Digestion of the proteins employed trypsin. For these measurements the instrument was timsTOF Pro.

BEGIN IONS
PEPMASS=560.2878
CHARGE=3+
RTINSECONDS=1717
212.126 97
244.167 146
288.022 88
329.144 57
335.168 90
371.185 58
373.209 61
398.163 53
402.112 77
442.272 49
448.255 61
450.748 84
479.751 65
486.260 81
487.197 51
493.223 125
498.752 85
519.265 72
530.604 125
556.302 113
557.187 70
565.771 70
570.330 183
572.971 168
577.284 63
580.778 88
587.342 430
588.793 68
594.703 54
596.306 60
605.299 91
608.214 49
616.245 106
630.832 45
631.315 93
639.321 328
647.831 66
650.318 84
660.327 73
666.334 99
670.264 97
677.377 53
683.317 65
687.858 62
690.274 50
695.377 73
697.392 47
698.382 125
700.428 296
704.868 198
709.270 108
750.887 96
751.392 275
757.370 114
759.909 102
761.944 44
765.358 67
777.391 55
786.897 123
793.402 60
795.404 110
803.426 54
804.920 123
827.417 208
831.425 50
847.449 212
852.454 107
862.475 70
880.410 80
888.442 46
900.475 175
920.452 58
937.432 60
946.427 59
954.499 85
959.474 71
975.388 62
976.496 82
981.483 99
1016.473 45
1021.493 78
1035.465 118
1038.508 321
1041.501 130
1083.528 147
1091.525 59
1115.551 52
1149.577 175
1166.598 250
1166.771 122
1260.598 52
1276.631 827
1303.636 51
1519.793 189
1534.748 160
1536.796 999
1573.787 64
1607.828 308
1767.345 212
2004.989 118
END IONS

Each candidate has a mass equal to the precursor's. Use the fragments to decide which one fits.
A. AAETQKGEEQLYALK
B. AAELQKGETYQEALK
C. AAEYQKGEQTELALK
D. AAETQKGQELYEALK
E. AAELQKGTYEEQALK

B - AAELQKGETYQEALK.

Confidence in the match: 0.99
Assigned peaks: 329.144 int(QEA); 442.272 y4-H2O; 570.330 y5-H2O; 639.321 y11-NH3²⁺; 647.831 y11²⁺; 695.377 y12-H2O²⁺; 698.382 b7; 751.392 y6; 795.404 y14-H2O²⁺; 827.417 b8; 852.454 y7; 981.483 y8; 1021.493 y9-NH3; 1038.508 y9; 1091.525 b10; 1149.577 y10-NH3; 1166.598 y10; 1276.631 y11-H2O; 1519.793 y13-NH3; 1536.796 y13; 1607.828 y14